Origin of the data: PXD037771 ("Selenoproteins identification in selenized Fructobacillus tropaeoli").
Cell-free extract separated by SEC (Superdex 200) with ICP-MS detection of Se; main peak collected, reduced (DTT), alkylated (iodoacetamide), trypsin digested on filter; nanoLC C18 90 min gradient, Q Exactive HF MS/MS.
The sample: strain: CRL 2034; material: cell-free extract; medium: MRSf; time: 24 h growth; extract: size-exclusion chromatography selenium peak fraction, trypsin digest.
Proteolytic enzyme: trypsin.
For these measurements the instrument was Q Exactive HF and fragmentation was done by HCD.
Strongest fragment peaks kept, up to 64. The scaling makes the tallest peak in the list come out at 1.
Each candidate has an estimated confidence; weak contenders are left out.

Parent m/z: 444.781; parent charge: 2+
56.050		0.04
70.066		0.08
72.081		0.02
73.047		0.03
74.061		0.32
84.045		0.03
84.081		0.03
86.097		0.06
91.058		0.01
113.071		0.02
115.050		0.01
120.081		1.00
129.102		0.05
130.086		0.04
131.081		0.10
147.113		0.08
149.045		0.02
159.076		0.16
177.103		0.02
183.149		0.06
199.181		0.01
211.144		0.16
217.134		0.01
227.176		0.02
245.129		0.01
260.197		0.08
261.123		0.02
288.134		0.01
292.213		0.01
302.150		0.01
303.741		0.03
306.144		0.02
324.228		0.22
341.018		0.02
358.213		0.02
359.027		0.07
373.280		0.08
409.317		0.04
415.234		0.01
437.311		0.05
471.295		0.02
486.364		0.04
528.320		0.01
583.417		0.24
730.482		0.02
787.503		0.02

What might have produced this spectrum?
- TGFPLLLK [99%]

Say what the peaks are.
70.066 (Imm-P), 74.061 (a1), 84.081 (Imm-K-NH3), 86.097 (Imm-L/I), 120.081 (Imm-F), 129.102 (y1-H2O), 130.086 (y1-NH3), 131.081 (a2), 147.113 (y1), 159.076 (b2), 183.149 (PL-CO internal), 199.181 (LL-CO internal), 211.144 (PL internal), 217.134 (FP-CO internal), 227.176 (LL internal), 245.129 (FP internal), 260.197 (y2), 288.134 (b3-H2O), 292.213 (y5 2+), 302.150 (GFP internal), 306.144 (b3), 324.228 (PLL internal), 358.213 (FPL internal), 373.280 (y3), 415.234 (GFPL internal), 437.311 (PLLL internal), 471.295 (FPLL internal), 486.364 (y4), 583.417 (y5), 730.482 (y6), 787.503 (y7)